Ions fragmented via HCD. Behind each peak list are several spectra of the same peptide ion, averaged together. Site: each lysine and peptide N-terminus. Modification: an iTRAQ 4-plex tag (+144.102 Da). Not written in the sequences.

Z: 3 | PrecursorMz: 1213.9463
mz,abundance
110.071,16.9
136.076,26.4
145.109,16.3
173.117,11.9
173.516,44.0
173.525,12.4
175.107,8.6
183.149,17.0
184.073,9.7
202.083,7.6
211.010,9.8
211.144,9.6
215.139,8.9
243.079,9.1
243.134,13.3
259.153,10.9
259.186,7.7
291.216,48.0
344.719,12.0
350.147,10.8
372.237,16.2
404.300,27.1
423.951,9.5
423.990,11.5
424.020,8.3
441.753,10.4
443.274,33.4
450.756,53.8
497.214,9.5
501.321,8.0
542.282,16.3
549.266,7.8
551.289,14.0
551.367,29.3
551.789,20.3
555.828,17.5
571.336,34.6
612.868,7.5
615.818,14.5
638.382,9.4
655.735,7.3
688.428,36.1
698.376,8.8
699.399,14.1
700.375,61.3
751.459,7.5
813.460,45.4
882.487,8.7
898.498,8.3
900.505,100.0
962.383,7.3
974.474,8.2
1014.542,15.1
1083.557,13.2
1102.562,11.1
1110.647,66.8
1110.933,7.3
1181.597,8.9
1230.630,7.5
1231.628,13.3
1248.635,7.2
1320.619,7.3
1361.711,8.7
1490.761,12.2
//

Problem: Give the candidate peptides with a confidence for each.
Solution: NLAQELSNSFLEMQNTYDSSLPIPDHFIK, almost certain, 99%

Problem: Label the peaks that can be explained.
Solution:
900.505: b7
1110.647: y8
700.375: b5
450.756: y6²⁺
291.216: y1
813.460: b6
688.428: y4
571.336: b4
443.274: b3
551.367: y3
404.300: y2
136.076: immonium Y
555.828: y8²⁺
183.149: LP-CO internal
110.071: immonium H
145.109: cleaved tag
372.237: b2
1014.542: b8
699.399: y11²⁺
243.134: EL internal
1083.557: b9-H2O
1490.761: b12
344.719: y4²⁺
259.153: b1
350.147: PDH internal
441.753: y6-H2O²⁺
184.073: SN-H2O internal
211.144: LP internal
497.214: PDHF internal
215.139: EL-CO internal
882.487: b7-H2O
1361.711: b11
202.083: SN internal
1230.630: b10-H2O
1248.635: b10